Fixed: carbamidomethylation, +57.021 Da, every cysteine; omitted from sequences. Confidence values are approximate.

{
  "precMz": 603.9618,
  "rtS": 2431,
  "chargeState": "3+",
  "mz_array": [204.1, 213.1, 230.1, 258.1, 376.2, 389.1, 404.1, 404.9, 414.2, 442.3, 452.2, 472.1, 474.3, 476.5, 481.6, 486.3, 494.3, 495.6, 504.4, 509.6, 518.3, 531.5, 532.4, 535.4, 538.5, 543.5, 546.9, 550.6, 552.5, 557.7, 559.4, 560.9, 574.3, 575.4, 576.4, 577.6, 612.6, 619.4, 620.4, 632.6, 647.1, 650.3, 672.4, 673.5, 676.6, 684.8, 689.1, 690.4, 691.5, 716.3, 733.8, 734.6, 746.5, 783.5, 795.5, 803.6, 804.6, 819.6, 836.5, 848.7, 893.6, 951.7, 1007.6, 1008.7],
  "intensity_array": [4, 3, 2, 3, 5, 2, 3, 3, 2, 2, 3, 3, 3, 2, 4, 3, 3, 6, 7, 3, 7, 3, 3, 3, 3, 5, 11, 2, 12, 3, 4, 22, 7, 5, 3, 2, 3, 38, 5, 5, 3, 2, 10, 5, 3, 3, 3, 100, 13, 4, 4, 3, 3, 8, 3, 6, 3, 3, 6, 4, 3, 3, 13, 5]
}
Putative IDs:
  DPYKQGFGNIATNAEGK: 99%
Calculated mass: 1808.8693 Da
Error: -3.2 ppm
Matched intensity: 56%
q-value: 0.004
Peptide ends: one end was not made by the enzyme
Matched peaks: 376.2 b_3; 486.3 b_4-H2O; 518.3 y_5; 552.5 y_11-H2O^2+ or b_10-NH3^2+; 560.9 b_10^2+; 619.4 y_6; 620.4 y_6 M+1; 672.4 b_6-NH3 or y_7-H2O; 690.4 y_7; 691.5 y_7 M+1; 836.5 b_7; 893.6 b_8; 1007.6 b_9; 1008.7 b_9 M+1

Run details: Species sampled: Ovis aries. Sample conditions: strain: Ile-de-France; material: granulosa cells from preovulatory follicles; fraction: gel band 2. The peptides come from proteins digested with trypsin. Instrument: LTQ Orbitrap Velos. Fragment tolerance: 0.5 m/z.